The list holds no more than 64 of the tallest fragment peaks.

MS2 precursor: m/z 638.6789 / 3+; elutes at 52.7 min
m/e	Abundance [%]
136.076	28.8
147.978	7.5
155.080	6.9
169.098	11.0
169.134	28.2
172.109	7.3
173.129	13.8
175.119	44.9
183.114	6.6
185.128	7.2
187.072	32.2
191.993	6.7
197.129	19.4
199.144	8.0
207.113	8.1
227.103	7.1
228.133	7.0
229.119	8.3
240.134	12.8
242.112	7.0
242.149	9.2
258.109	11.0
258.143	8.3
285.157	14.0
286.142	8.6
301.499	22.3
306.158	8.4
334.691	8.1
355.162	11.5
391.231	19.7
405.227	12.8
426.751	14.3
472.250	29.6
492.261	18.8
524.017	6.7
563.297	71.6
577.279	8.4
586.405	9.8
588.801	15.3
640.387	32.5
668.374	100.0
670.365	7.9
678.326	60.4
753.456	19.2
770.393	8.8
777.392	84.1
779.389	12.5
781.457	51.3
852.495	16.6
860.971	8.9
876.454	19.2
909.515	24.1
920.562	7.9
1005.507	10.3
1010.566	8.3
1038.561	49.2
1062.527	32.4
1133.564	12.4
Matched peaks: y1 175.119; b2 185.128; int. VAG 228.133; int. AAV 242.149; int. AAD 258.109; b8 781.457; b9 852.495; y8 876.454; a11 1010.566; b11 1038.561; y10 1062.527; y11 1133.564
Candidates, best first: {"IALAAVQNAADFVAGETPR": "85%", "other": "15%"}
PTMs: none | Formula: C84H136N24O27 | Monoisotopic mass: 1913.0007 Da | Precursor error: +7.4 ppm | Intensity explained: 23% | Backbone bonds with an ion: 5 of 18 | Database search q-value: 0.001 | Neutral mass: 1913.015 Da | Residues whose order the peaks leave open: I1-A2, L3-N8, A10-D11, F12-P18

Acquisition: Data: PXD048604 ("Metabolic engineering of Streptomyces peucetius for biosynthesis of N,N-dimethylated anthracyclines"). This one is from Streptomyces peucetius subsp. caesius. The protein sample was treated with trypsin for digestion. The peptide ions were fragmented by HCD; the mass spectrometer was Q Exactive HF.